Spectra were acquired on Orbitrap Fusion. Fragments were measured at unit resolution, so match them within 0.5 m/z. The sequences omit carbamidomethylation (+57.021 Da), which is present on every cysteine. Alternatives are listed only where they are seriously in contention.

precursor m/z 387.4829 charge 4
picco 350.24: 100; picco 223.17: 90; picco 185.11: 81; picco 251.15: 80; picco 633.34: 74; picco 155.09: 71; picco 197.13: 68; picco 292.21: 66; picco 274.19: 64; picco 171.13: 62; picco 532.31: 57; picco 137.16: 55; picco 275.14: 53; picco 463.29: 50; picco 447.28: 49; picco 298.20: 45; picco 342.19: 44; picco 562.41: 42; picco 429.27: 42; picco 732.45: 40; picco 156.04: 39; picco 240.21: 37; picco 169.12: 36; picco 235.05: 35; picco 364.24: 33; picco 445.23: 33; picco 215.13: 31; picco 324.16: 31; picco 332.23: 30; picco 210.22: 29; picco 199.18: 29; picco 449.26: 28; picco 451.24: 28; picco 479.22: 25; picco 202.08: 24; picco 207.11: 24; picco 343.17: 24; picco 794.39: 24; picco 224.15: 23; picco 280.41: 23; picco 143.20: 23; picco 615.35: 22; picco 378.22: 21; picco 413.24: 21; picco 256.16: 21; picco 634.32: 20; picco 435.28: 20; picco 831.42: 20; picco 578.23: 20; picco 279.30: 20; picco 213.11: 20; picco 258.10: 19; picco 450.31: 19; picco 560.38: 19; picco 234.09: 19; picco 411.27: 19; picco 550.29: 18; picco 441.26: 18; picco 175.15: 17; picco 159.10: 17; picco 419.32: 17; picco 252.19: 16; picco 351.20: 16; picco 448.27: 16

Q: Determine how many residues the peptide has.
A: The peptide has 14 residues.

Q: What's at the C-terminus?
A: Lysine (K)

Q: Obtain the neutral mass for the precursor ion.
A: (m/z − 1.00728) × 4 = 1545.902 Da.

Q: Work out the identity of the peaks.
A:
137.16	y1-H2O
155.09	b2 or y1
274.19	y2-H2O
292.21	y2
411.27	y3-H2O
429.27	y3
615.35	y5-H2O
633.34	y5
634.32	y5 M+1
732.45	y6
831.42	y7

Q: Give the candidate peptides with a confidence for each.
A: GPVLHIVVVGFHHK[+8.0142]
Assignment confidence: 99%

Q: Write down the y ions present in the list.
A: y2, y3, y5, y6 and y7.

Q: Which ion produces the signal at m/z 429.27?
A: The peak at m/z 429.27 comes from y3, that is, the last 3 residues (HHK), charge 1+.